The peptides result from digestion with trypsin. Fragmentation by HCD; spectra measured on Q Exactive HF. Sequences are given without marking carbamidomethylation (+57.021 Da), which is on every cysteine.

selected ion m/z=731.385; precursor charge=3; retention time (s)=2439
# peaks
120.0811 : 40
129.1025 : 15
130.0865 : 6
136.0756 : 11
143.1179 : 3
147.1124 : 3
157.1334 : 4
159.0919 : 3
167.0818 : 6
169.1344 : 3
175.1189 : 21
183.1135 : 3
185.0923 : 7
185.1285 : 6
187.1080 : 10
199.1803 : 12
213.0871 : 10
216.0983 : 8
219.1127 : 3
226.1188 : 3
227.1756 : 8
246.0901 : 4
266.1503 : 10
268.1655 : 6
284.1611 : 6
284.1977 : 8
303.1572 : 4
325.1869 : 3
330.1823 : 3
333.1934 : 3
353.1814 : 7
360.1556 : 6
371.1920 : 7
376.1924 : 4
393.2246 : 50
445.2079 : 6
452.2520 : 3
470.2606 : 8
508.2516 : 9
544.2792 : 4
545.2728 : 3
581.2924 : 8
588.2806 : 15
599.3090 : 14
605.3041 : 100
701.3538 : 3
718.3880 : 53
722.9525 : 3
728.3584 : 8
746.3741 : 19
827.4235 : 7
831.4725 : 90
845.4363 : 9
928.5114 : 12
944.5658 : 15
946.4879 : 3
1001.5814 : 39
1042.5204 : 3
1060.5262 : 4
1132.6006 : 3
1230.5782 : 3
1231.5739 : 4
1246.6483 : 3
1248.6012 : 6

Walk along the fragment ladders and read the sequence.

The precursor sits at m/z 731.385 with charge 3+, so the neutral mass is 2191.133 Da.

Take water plus a proton (19.018) as the start and read the y series from the C-terminus:
y1 175.1189: +156.1011 = R
y3 393.2246: +218.1057 = tentatively A + F, order unknown
y4 508.2516: +115.0270 = D
y5 605.3041: +97.0525 = P
y6 718.3880: +113.0839 = L/I
y7 831.4725: +113.0845 = L/I
y8 944.5658: +113.0933 = L/I
y9 1001.5814: +57.0156 = G
y11 1246.6483: +245.0669 = tentatively M + N, order unknown
What is left from the last y ion to MH+: 945.49 = an unresolved gap

b ions: N-terminus first, starting mass one proton (1.007):
b2 185.0923: +184.0850 = tentatively P + S, order unknown
b3 284.1611: +99.0688 = V
b4 371.1920: +87.0309 = S
b5 470.2606: +99.0686 = V
b6 599.3090: +129.0484 = E
b7 746.3741: +147.0651 = F
b8 845.4363: +99.0622 = V
b9 946.4879: +101.0516 = T
b10 1060.5262: +114.0383 = N
b12 1248.6012: +188.0750 = tentatively G + M, or S + T, order unknown

Joining the ladders at b 1060.5262 and y 1001.5814: 131.04 = M

Sequence with mass gaps: <gap 184.0850>VSVEFVTNMGLLLPD<gap 218.1057>R. L stands for leucine or isoleucine, which have the same mass.

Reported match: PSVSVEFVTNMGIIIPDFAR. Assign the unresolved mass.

184.0850 Da is PS, whose residues add up to 184.085.
218.1057 Da is FA, whose residues add up to 218.106.
Total: 2191.135 Da calculated, 2191.133 Da from the precursor.

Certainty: 99%
Explained peaks: 605.3041 -> y5, 831.4725 -> y7, 718.3880 -> y6, 393.2246 -> y3, 120.0811 -> F immonium, 1001.5814 -> y9, 175.1189 -> y1, 746.3741 -> b7, 588.2806 -> y5-NH3, 944.5658 -> y8, 599.3090 -> b6, 199.1803 -> internal-II-CO, 213.0871 -> internal-PD, 266.1503 -> b3-H2O, 187.1080 -> internal-SV, 845.4363 -> b8, 508.2516 -> y4, 728.3584 -> b7-H2O, 284.1977 -> internal-GII, 470.2606 -> b5, 581.2924 -> b6-H2O, 227.1756 -> internal-II, 216.0983 -> internal-TN, 353.1814 -> b4-H2O, 371.1920 -> b4, 185.0923 -> b2, 827.4235 -> b8-H2O, 1248.6012 -> b12, 284.1611 -> b3, 360.1556 -> internal-PDF, 167.0818 -> b2-H2O, 1060.5262 -> b10, 376.1924 -> y3-NH3, 303.1572 -> y5^2, 246.0901 -> internal-NM, 1231.5739 -> b12-NH3, 452.2520 -> b5-H2O, 946.4879 -> b9, 701.3538 -> y6-NH3, 1230.5782 -> b12-H2O, 219.1127 -> internal-FA, 1042.5204 -> b10-H2O, 1246.6483 -> y11